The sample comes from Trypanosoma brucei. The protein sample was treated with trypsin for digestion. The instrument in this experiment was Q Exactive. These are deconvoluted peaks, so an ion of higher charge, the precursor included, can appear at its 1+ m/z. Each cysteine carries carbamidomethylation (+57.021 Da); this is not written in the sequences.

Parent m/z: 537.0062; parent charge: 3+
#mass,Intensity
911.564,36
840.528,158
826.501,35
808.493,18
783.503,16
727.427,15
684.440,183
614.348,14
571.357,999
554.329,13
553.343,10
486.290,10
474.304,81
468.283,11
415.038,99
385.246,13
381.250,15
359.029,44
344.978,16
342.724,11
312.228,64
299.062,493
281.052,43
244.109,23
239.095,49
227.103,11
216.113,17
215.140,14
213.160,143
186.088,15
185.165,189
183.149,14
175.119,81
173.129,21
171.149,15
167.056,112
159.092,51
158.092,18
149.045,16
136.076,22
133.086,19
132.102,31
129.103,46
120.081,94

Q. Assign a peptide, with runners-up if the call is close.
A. VIVVSSLAGVLPSVLR
Estimated probability: 0.99

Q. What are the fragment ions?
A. 158.092 [y(1)-NH3+], 175.119 [y(1)+], 185.165 [a(2)+], 213.160 [b(2)+], 312.228 [b(3)+], 342.724 [y(6)++], 474.304 [y(4)+], 553.343 [y(5)-H2O+], 554.329 [y(5)-NH3+], 571.357 [y(5)+], 684.440 [y(6)+], 783.503 [y(7)+], 808.493 [b(9)-H2O+], 826.501 [b(9)+], 840.528 [y(8)+], 911.564 [y(9)+]